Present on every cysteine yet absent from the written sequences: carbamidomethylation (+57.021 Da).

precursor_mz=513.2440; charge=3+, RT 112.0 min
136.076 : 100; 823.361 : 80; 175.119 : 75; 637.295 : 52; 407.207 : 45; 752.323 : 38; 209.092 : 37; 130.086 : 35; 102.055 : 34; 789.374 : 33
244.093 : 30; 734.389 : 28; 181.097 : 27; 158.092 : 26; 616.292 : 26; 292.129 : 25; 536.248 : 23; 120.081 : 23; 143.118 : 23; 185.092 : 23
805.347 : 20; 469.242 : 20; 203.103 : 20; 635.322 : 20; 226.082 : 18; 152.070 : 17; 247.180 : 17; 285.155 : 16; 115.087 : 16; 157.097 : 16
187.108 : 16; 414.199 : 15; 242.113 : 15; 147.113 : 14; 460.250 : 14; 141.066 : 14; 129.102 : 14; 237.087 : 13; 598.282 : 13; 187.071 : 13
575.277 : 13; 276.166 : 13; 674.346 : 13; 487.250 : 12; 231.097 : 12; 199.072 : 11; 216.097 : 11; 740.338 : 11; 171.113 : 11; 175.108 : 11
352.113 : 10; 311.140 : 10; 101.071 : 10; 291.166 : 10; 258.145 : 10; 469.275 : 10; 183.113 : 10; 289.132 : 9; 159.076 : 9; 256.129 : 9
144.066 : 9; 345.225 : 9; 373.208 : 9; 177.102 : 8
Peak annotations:
- y1 +R, 175.119
- y3 +TM, 407.207
- y4 +E, 536.248
- y5 +T, 637.295
- y6 +D, 752.323
- y7 +A, 823.361
- b2 +TT, 203.103
- b4 +GI, 373.208
- b5 +N, 487.250
- b6 +E, 616.292
- y1-NH3, 158.092
- y2-NH3, 289.132
- y7-H2O, 805.347
- b2-H2O, 185.092
- b3-H2O, 242.113
- b5-H2O, 469.242
- b6-H2O, 598.282
- a2, 175.108
- internal GIN, 285.155
- internal GINE, 414.199
- imm E, 102.055
Putative peptide: TTGINEVADTETMR [0.99]
Modified residues: none
Elemental formula: C61H104N18O26S
Monoisotopic mass: 1536.7090 Da
Precursor error: +0.8 ppm
Bond coverage: 10 of 13

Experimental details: Species of origin: Brugia malayi. Experimental condition: material: whole worms; time: adult male; treatment: PNGase F deglycosylation in 18O water; extract: total tryptic peptides (no enrichment). Protease: trypsin. Instrument: Q Exactive.